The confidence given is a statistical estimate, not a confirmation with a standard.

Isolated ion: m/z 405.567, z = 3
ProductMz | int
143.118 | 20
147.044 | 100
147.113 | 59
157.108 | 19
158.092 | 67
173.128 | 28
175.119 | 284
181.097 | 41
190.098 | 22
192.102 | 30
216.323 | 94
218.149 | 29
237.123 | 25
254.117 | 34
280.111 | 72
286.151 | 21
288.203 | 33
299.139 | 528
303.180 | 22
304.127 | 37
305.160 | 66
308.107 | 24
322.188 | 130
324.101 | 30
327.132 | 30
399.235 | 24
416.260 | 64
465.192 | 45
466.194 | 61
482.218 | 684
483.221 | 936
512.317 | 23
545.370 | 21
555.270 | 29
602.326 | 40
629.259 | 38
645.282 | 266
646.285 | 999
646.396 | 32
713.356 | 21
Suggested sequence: LRELTGELQR (0.90)
Elemental formula: C51H91N17O17 | Calculated mass: 1213.6779 Da | Share of listed intensity explained: 11% | Bonds covered: 6 of 9 | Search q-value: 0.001 | Order not fixed by the main ion series: L1-E3, G6-E7
Peaks accounted for: 175.119 is y1; 303.180 is y2; 416.260 is y3; 602.326 is y5; 399.235 is b3; 512.317 is b4; 157.108 is y1-H2O; 158.092 is y1-NH3; 286.151 is y2-NH3

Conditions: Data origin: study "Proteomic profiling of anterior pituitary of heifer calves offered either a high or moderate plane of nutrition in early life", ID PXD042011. The sample was taken from Bos taurus. Sample conditions: material: anterior pituitary; treatment: high plane of nutrition; time: 21 weeks of age. The peptides result from digestion with trypsin. MS2 spectra: HCD, acquired on Q Exactive HF.